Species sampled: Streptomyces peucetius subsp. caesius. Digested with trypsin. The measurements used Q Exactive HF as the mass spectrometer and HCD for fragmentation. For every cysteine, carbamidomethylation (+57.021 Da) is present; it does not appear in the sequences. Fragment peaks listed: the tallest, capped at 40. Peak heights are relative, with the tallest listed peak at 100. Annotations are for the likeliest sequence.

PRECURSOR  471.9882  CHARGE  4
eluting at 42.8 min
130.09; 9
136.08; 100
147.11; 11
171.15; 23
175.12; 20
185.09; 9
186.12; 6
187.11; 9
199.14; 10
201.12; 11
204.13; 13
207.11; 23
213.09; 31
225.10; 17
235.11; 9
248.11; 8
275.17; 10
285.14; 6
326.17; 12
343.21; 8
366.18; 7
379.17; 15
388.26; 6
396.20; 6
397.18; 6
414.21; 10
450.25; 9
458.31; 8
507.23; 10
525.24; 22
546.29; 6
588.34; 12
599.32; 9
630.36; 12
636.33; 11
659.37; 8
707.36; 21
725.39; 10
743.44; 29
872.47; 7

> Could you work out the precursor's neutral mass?
1883.924 Da, from (m/z − 1.00728) × 4.

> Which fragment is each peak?
m/z 147.11: y_1+
m/z 204.13: y_2+
m/z 275.17: y_3+
m/z 388.26: y_4+
m/z 588.34: y_6+
m/z 725.39: y_7+
m/z 872.47: y_8+
m/z 599.32: y_11++
m/z 225.10: b_2+
m/z 397.18: b_4+
m/z 525.24: b_5+
m/z 130.09: y_1-NH3+
m/z 186.12: y_2-H2O+
m/z 187.11: y_2-NH3+
m/z 379.17: b_4-H2O+
m/z 185.09: int(PD-CO)
m/z 213.09: int(PD)
m/z 285.14: int(FH)
m/z 326.17: int(PDI)
m/z 136.08: Imm-Y

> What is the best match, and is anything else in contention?
HSATQYPDIFHAEIAGK, very strong

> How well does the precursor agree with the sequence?
Error +3.8 ppm vs. calculated m/z 471.9864.

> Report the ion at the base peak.
The peak at m/z 136.08 is assigned to Imm-Y, which represents the immonium ion of tyrosine.

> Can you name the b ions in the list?
b2, b4 and b5.